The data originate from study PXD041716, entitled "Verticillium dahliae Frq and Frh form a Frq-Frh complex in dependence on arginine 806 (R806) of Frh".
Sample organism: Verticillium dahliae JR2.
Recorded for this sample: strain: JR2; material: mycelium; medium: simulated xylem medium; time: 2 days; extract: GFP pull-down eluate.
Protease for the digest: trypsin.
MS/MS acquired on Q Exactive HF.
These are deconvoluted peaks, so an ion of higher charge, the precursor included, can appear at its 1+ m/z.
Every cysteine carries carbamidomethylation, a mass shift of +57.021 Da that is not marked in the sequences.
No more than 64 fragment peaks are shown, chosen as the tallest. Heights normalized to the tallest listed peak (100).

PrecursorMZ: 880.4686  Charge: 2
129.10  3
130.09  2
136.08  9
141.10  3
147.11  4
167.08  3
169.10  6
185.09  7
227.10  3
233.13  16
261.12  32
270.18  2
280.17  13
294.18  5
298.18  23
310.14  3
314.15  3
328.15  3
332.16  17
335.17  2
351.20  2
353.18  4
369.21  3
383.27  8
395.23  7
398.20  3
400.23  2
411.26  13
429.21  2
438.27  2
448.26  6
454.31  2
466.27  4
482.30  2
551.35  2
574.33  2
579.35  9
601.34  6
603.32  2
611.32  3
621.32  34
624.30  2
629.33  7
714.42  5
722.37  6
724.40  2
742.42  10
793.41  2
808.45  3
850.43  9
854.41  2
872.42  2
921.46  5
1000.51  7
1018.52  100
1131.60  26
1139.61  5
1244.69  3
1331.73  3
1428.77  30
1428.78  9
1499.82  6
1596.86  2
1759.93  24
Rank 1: YPAPSILPAGATPETFK (0.99)
Modifications: none
Precursor mass error: +1.9 ppm
Intensity explained: 90%
From protein: Large ribosomal subunit protein mL59 domain-containing protein (BJF96_g4734, A0A2J8F0F5)
Location: 25-41
Taxon: Verticillium dahliae
Measured neutral mass: 1758.923 Da
Order taken from the database: P13-E14
Fragment matches:
129.10	y1-H2O
130.09	y1-NH3
136.08	Y immonium
141.10	internal PA-CO
147.11	y1
167.08	internal PS-H2O
169.10	internal PA
185.09	internal PS
227.10	internal PE
233.13	a2
261.12	b2
280.17	internal PSI-H2O
294.18	y2
298.18	internal PSI
310.14	internal TPE-H2O
314.15	b3-H2O
328.15	internal TPE
332.16	b3
353.18	internal PAPS
369.21	internal APSI
395.23	y3
398.20	internal PAGAT
411.26	internal PSIL
429.21	b4
466.27	internal PAPSI
579.35	internal PAPSIL
601.34	a6
603.32	y5-H2O
611.32	b6-H2O
621.32	y5
629.33	b6
714.42	a7
722.37	y6
724.40	b7-H2O
742.42	b7
793.41	y7
850.43	y8
921.46	y9
1000.51	y10-H2O
1018.52	y10
1131.60	y11
1139.61	b12
1244.69	y12
1331.73	y13
1428.77	y14
1499.82	y15
1596.86	y16
1759.93	p